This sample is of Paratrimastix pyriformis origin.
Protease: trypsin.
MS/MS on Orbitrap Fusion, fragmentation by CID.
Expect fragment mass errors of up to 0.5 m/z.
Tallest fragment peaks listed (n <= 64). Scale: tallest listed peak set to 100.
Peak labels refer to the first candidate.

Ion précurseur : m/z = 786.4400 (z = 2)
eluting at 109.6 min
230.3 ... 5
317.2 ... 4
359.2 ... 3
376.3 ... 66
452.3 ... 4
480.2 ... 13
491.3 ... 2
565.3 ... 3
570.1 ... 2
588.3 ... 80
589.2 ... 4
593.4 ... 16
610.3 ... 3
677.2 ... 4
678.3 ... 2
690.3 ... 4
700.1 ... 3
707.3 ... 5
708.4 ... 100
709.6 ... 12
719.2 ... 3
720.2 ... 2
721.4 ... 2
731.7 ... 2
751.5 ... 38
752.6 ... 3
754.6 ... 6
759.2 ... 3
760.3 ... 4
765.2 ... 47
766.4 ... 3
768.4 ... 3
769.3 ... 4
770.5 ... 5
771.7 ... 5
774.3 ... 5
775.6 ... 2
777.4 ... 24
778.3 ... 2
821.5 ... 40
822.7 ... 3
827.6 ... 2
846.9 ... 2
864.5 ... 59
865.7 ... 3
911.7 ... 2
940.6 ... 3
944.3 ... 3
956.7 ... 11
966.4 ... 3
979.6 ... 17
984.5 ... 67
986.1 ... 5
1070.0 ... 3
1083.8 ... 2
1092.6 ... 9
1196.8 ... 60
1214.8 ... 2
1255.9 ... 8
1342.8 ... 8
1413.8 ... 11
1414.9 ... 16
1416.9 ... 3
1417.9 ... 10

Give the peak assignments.
376.3 y1 +K[TMT6plex], 491.3 y2 +D, 588.3 y3 +P, 751.5 y4 +Y, 864.5 y5 +L, 979.6 y6 +D, 1092.6 y7 +L, 1255.9 y8 +Y, 317.2 b1 +[TMT6plex]-S, 480.2 b2 +Y, 593.4 b3 +L, 708.4 b4 +D, 821.5 b5 +L, 984.5 b6 +Y, 1196.8 b8 +PD, 359.2 y1-NH3, 690.3 b4-H2O, 452.3 a2, 565.3 a3, 777.4 prec-H2O(2+), 589.2 y3 13C, 752.6 y4 13C

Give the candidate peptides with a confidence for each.
- [TMT6plex]-SYLDLYPDK[TMT6plex] [high, 99%]

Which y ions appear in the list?
y1, y2, y3, y4, y5, y6, y7 and y8.